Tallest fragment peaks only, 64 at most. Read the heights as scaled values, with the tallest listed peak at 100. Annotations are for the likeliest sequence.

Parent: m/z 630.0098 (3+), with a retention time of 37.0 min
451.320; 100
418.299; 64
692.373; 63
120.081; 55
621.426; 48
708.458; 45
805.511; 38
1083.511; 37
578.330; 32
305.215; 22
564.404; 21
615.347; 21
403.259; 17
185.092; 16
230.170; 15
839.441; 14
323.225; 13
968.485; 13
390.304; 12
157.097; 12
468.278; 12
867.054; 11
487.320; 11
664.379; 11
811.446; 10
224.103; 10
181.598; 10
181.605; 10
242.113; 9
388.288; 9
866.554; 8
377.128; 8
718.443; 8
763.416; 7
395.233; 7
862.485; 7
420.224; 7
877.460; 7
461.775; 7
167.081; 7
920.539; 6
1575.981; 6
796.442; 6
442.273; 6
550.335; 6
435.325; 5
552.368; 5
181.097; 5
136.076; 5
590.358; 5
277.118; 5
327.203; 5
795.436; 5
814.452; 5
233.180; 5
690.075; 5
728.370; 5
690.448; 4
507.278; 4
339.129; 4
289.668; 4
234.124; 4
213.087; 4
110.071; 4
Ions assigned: 451.32 y1 | 564.40 y2 | 621.43 y3 | 708.46 y4 | 805.51 y5 | 403.26 y5++ | 920.54 y6 | 418.30 b1 | 578.33 b2 | 692.37 b3 | 839.44 b4 | 968.49 b5 | 1083.51 b6 | 690.45 y4-H2O | 390.30 a1 | 550.34 a2 | 664.38 a3 | 811.45 a4 | 157.10 int(PS-CO) | 167.08 int(PS-H2O) | 185.09 int(PS) | 213.09 int(DP) | 224.10 int(PSG-H2O) | 242.11 int(PSG) | 277.12 int(FE) | 120.08 imm(F) | 305.22 tag ion
Candidate sequences:
- (tmtpro)-LC(cam)NFEDPSGLK(tmtpro), probability 99%
Mods: a TMTpro tag on the N-terminus, carbamidomethylation on C2 and a TMTpro tag on K11; Calculated monoisotopic mass: 1887.0057 Da; Error: +1.0 ppm; Share of listed intensity explained: 72%; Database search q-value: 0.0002; Source protein: BTB/POZ domain-containing protein KCTD9 (Kctd9, Q80UN1); Measured neutral mass: 1887.008 Da

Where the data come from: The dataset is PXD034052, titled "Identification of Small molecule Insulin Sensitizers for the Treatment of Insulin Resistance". This sample is of Mus musculus origin. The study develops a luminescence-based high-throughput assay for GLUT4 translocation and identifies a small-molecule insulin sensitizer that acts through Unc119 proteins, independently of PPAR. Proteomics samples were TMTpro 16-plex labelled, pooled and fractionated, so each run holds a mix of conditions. Sample details: multiplex: pooled TMTpro-16plex channels of mixed experimental conditions. Digested with trypsin. Note that the data were acquired on Orbitrap Eclipse with HCD fragmentation.